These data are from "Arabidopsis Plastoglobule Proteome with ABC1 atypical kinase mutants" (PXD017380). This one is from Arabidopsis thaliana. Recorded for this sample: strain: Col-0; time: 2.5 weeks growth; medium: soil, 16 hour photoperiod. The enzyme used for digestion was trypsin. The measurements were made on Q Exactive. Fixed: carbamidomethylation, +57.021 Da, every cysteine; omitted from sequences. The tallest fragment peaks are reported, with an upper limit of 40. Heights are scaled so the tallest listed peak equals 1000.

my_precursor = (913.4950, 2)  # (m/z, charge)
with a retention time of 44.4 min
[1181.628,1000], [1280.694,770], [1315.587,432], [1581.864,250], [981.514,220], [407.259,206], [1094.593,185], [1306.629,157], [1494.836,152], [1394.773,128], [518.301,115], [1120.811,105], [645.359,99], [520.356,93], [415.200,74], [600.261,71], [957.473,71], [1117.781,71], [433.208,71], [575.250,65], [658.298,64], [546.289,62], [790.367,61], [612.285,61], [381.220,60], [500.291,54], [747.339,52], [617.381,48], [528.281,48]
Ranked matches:
#1 FPSTLVSLSNMEIFIK (very high)
Precursor mass error: +3.2 ppm; Matched intensity: 72%; Bond coverage: 9 of 15
Peak labels: 407.26 [y3]; 415.20 [b4-18]; 433.21 [b4]; 518.30 [a5]; 520.36 [y4]; 528.28 [b5-18]; 546.29 [b5]; 645.36 [b6]; 981.51 [y8]; 1094.59 [y9]; 1181.63 [y10]; 1280.69 [y11]; 1306.63 [b12]; 1494.84 [y13]; 1581.86 [y14]